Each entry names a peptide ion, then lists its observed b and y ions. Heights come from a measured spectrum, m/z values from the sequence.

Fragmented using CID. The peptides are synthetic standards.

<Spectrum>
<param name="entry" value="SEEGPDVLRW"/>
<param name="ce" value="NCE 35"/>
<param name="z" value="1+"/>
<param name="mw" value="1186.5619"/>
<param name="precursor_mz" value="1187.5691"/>
<masses>361.198 403.146 474.282 573.351 615.226 688.378 714.294 785.430 827.378 842.452 971.495 983.479 1100.537</masses>
<heights>1 1 3 58 1 2 2 7 3 100 37 22 1</heights>
<assignment>"y2" "b4" "y3" "y4" "b6" "y5" "b7" "y6" "b8" "y7" "y8" "b9" "y9"</assignment>
</Spectrum>

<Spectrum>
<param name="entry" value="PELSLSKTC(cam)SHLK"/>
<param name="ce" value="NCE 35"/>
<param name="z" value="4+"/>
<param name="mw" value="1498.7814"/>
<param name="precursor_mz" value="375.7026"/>
<masses>133.090 147.113 162.101 199.132 215.444 227.103 249.127 260.197 291.825 320.836 322.663 340.187 373.187 378.219 387.541 397.256 414.205 425.236 427.219 437.234 451.899 468.250 480.750 484.288 537.292 540.303 552.274 580.808 620.803 627.335 637.350 644.318 677.345 701.872 745.366 755.430 856.477 873.461 960.493 1016.508</masses>
<heights>1 6 1 16 6 15 3 9 5 16 4 15 1 1 5 8 7 13 28 16 11 3 100 16 21 5 1 31 5 2 3 3 1 1 10 1 1 1 1 1</heights>
<assignment>"y3(3+)" "y1" "y4(3+)" "y3(2+)" "y5(3+)" "b2" "y6(3+)" "y2" "y7(3+)" "y8(3+)" "y5(2+)" "b3" "y6(2+)" "b7(2+)" "y10(3+)" "y3" "b11(3+)" "y11(3+)" "b4" "y7(2+)" "b12(3+)" "y12(3+)" "y8(2+)" "y4" "y9(2+)" "b5" "b10(2+)" "y10(2+)" "b11(2+)" "b6" "y11(2+)" "y5" "b12(2+)" "y12(2+)" "y6" "b7" "b8" "y7" "y8" "b9"</assignment>
</Spectrum>

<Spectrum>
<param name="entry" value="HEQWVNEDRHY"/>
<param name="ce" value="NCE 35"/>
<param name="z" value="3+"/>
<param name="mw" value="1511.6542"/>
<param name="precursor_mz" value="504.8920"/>
<masses>160.074 182.081 198.087 238.124 267.109 291.127 295.638 319.140 340.661 360.159 395.167 397.683 417.180 462.204 466.715 475.241 581.247 590.268 597.768 623.784 666.297 680.315 688.305 719.311 794.358 833.354 923.401 932.422 1038.427 1118.501 1194.529</masses>
<heights>1 45 1 18 20 18 17 8 8 8 15 7 36 10 13 26 76 28 19 29 100 44 53 25 11 72 4 4 6 1 2</heights>
<assignment>"y2(2+)" "y1" "b3(2+)" "y3(2+)" "b2" "b4(2+)" "y4(2+)" "y2" "b5(2+)" "y5(2+)" "b3" "b6(2+)" "y6(2+)" "b7(2+)" "y7(2+)" "y3" "b4" "y4" "b9(2+)" "y9(2+)" "b10(2+)" "b5" "y10(2+)" "y5" "b6" "y6" "b7" "y7" "b8" "y8" "b9"</assignment>
</Spectrum>

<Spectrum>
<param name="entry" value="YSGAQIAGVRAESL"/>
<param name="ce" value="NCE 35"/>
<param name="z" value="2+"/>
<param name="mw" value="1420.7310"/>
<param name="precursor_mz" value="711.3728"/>
<masses>219.134 251.103 308.124 348.177 366.206 379.161 419.214 458.267 502.270 507.220 522.296 537.788 575.315 586.325 602.309 620.304 629.841 645.826 674.383 691.341 731.405 748.362 802.442 847.431 915.526 1003.532 1043.584 1074.569 1114.621 1171.643 1203.612 1258.675 1290.644</masses>
<heights>4 2 3 1 1 6 4 1 2 12 2 3 81 5 49 32 4 38 20 27 76 6 100 38 39 17 22 8 3 9 15 1 1</heights>
<assignment>"y2" "b2" "b3" "y3" "y7(2+)" "b4" "y4" "y9(2+)" "b10(2+)" "b5" "y10(2+)" "b11(2+)" "y5" "y12(2+)" "b12(2+)" "b6" "y13(2+)" "b13(2+)" "y6" "b7" "y7" "b8" "y8" "b9" "y9" "b10" "y10" "b11" "y11" "y12" "b12" "y13" "b13"</assignment>
</Spectrum>

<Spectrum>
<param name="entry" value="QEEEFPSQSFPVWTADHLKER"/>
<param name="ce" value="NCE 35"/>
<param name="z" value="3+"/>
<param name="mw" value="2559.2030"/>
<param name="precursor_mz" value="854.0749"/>
<masses>258.108 304.162 341.703 387.151 399.217 432.257 485.259 516.194 545.341 578.299 663.262 676.359 682.399 749.894 760.315 793.410 797.426 847.347 857.439 868.464 900.955 949.481 969.511 975.405 1008.442 1023.016 1062.438 1064.984 1087.537 1152.058 1155.591 1209.506 1216.579 1254.659 1306.559 1351.712 1405.627 1763.791 1878.818</masses>
<heights>1 1 4 1 1 1 1 2 2 2 3 7 12 2 1 8 3 1 1 2 7 100 2 1 1 21 1 1 7 14 2 1 1 1 1 2 1 1 1</heights>
<assignment>"b2" "y2" "y5(2+)" "b3" "y6(2+)" "y3" "y8(2+)" "b4" "y4" "y9(2+)" "b5" "y11(2+)" "y5" "y12(2+)" "b6" "y13(2+)" "y6" "b7" "y14(2+)" "y7" "y15(2+)" "y16(2+)" "y8" "b8" "b17(2+)" "y17(2+)" "b9" "b18(2+)" "y18(2+)" "y19(2+)" "y9" "b10" "y20(2+)" "y10" "b11" "y11" "b12" "b15" "b16"</assignment>
</Spectrum>

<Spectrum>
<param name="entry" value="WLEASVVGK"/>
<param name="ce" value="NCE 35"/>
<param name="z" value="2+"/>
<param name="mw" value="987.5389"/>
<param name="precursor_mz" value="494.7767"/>
<masses>147.113 201.639 204.134 245.155 300.171 303.203 345.195 401.737 402.271 429.213 489.303 500.250 560.340 587.282 686.351 689.383 785.419 802.467 842.441</masses>
<heights>1 1 7 1 35 4 1 1 3 9 6 1 19 1 1 100 2 9 1</heights>
<assignment>"y1" "y4(2+)" "y2" "y5(2+)" "b2" "y3" "y7(2+)" "y8(2+)" "y4" "b3" "y5" "b4" "y6" "b5" "b6" "y7" "b7" "y8" "b8"</assignment>
</Spectrum>

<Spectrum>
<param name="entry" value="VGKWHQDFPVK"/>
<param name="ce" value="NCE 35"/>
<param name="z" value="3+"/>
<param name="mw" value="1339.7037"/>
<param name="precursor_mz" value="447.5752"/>
<masses>143.100 147.113 157.097 172.121 236.139 246.181 285.192 303.168 304.669 343.234 367.198 368.698 426.212 435.727 471.271 490.302 499.746 528.767 548.272 592.814 597.806 605.329 608.330 621.325 733.388 736.389 851.416 870.447 998.484 1056.526 1095.537</masses>
<heights>1 9 3 1 1 3 4 3 12 13 12 21 33 77 6 28 28 33 36 33 57 21 17 100 9 1 1 3 3 2 2</heights>
<assignment>"b3(2+)" "y1" "b2" "y3(2+)" "b4(2+)" "y2" "b3" "y5(2+)" "b5(2+)" "y3" "y6(2+)" "b6(2+)" "b7(2+)" "y7(2+)" "b4" "y4" "b8(2+)" "y8(2+)" "b9(2+)" "y9(2+)" "b10(2+)" "y5" "b5" "y10(2+)" "y6" "b6" "b7" "y7" "b8" "y8" "b9"</assignment>
</Spectrum>

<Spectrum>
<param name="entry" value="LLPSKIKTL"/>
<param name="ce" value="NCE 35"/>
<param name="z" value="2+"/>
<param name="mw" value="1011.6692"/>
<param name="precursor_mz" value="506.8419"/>
<masses>227.175 233.150 237.668 270.181 301.715 324.228 345.231 361.245 390.771 393.758 411.260 441.295 450.300 474.329 539.355 602.424 652.439 689.456 780.534 786.508 881.582 899.592</masses>
<heights>9 2 1 1 1 1 1 1 4 100 1 19 5 4 1 1 1 1 3 31 1 1</heights>
<assignment>"b2" "y2" "y4(2+)" "b5(2+)" "y5(2+)" "b3" "y6(2+)" "y3" "b7(2+)" "y7(2+)" "b4" "b8(2+)" "y8(2+)" "y4" "b5" "y5" "b6" "y6" "b7" "y7" "b8" "y8"</assignment>
</Spectrum>

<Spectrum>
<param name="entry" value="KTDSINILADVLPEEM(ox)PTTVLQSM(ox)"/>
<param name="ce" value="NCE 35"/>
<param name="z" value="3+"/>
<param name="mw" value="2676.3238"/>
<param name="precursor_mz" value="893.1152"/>
<masses>253.085 273.150 330.172 345.177 381.144 432.209 443.256 494.228 536.288 545.293 585.822 593.296 642.364 659.336 690.890 694.344 755.412 772.420 795.392 819.933 885.504 956.541 992.501 1039.480 1043.025 1071.568 1092.559 1149.101 1168.522 1170.636 1213.130 1256.646 1283.721 1297.565 1380.773 1394.618 1507.702 1509.816 1638.859 1721.797 1785.894 1792.834 1882.947</masses>
<heights>4 1 1 2 4 1 1 20 7 4 23 6 15 5 1 6 5 21 3 13 15 16 7 11 4 13 12 11 3 27 100 35 38 2 1 50 10 4 1 1 1 1 1</heights>
<assignment>"y2" "b5(2+)" "b6(2+)" "b3" "y3" "b4" "b8(2+)" "y4" "b10(2+)" "b5" "b11(2+)" "y5" "b12(2+)" "b6" "b13(2+)" "y6" "b14(2+)" "b7" "y7" "b15(2+)" "b8" "b9" "b18(2+)" "y9" "b19(2+)" "b10" "b20(2+)" "b21(2+)" "y10" "b11" "b22(2+)" "b23(2+)" "b12" "y11" "b13" "y12" "y13" "b14" "b15" "y15" "b16" "y16" "b17"</assignment>
</Spectrum>

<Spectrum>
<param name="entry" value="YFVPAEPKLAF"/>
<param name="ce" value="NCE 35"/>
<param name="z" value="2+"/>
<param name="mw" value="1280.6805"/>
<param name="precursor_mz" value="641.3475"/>
<masses>237.123 311.139 350.207 410.207 436.747 466.747 478.302 486.282 507.260 523.289 558.808 575.355 578.297 704.398 707.340 775.435 804.393 872.488 932.488 971.556 1045.572 1116.609 1118.625</masses>
<heights>1 54 1 30 17 1 1 21 1 1 7 7 1 2 8 2 1 100 1 8 1 3 1</heights>
<assignment>"y2" "b2" "y3" "b3" "y8(2+)" "b8(2+)" "y4" "y9(2+)" "b4" "b9(2+)" "b10(2+)" "y5" "b5" "y6" "b6" "y7" "b7" "y8" "b8" "y9" "b9" "b10" "y10"</assignment>
</Spectrum>

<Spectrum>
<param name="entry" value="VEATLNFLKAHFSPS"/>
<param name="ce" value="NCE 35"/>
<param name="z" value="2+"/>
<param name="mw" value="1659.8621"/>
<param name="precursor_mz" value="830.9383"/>
<masses>290.135 300.155 387.201 401.203 437.203 508.792 514.287 517.277 544.311 574.262 574.298 612.840 628.330 630.840 645.299 681.364 686.375 716.883 729.891 773.394 775.398 778.417 781.404 886.478 888.483 1016.578 1033.547 1087.615 1147.589 1224.674 1260.674 1361.721 1371.742 1432.758 1458.774 1561.801</masses>
<heights>6 3 1 3 2 1 5 1 1 10 10 9 4 2 13 9 35 12 100 22 40 25 4 15 7 5 13 13 22 19 5 2 18 1 22 1</heights>
<assignment>"y3" "b3" "y7(2+)" "b4" "y4" "b9(2+)" "b5" "y9(2+)" "b10(2+)" "y5" "y10(2+)" "b11(2+)" "b6" "y11(2+)" "y6" "y12(2+)" "b12(2+)" "y13(2+)" "b13(2+)" "y7" "b7" "b14(2+)" "y14(2+)" "y8" "b8" "b9" "y9" "b10" "y10" "b11" "y11" "y12" "b12" "y13" "b13" "y14"</assignment>
</Spectrum>

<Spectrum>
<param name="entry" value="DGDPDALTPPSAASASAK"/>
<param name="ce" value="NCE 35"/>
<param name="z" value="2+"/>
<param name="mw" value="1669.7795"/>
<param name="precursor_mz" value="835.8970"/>
<masses>288.083 305.182 376.219 385.135 395.209 463.251 494.259 500.162 534.288 571.199 586.320 605.325 643.833 684.284 692.357 692.359 778.384 785.331 789.410 882.384 886.463 979.437 987.511 1066.469 1100.595 1137.506 1171.632 1208.543 1286.659 1295.575 1366.612 1383.711 1453.644 1498.738 1524.681</masses>
<heights>1 1 1 1 1 1 1 1 1 7 1 4 1 35 20 20 2 73 3 1 100 1 48 1 9 1 3 1 1 1 1 1 1 1 2</heights>
<assignment>"b3" "y3" "y4" "b4" "y9(2+)" "y5" "y11(2+)" "b5" "y6" "b6" "y13(2+)" "y7" "y14(2+)" "b7" "y8" "y15(2+)" "y17(2+)" "b8" "y9" "b9" "y10" "b10" "y11" "b11" "y12" "b12" "y13" "b13" "y14" "b14" "b15" "y15" "b16" "y16" "b17"</assignment>
</Spectrum>

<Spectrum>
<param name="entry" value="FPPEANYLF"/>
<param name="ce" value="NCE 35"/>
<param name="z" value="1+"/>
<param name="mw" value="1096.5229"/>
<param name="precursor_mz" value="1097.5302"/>
<masses>342.181 442.234 471.224 542.261 556.277 627.314 656.304 756.356 819.367 853.409 932.451 950.462</masses>
<heights>1 1 7 12 2 4 17 2 47 32 100 42</heights>
<assignment>"b3" "y3" "b4" "b5" "y4" "y5" "b6" "y6" "b7" "y7" "b8" "y8"</assignment>
</Spectrum>

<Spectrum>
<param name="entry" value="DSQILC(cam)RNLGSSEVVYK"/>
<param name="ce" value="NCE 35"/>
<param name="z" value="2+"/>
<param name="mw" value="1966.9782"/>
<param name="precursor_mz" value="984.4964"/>
<masses>310.176 331.125 409.245 444.209 491.266 494.237 508.313 548.288 550.779 557.293 579.290 622.806 626.338 637.356 666.322 717.324 724.388 762.896 811.420 829.912 868.441 873.425 987.468 1095.568 1100.552 1157.573 1244.605 1251.669 1331.637 1411.700 1460.680 1524.784 1559.748 1637.868 1658.817 1821.880</masses>
<heights>73 14 68 29 4 5 62 8 9 25 20 35 5 19 20 32 37 25 31 7 77 45 13 22 100 48 36 12 18 13 67 11 61 1 88 7</heights>
<assignment>"y2" "b3" "y3" "b4" "y9(2+)" "b8(2+)" "y4" "y10(2+)" "b9(2+)" "b5" "b10(2+)" "b11(2+)" "y11(2+)" "y5" "b12(2+)" "b6" "y6" "y13(2+)" "y7" "b15(2+)" "y8" "b7" "b8" "y10" "b9" "b10" "b11" "y11" "b12" "y12" "b13" "y13" "b14" "y14" "b15" "b16"</assignment>
</Spectrum>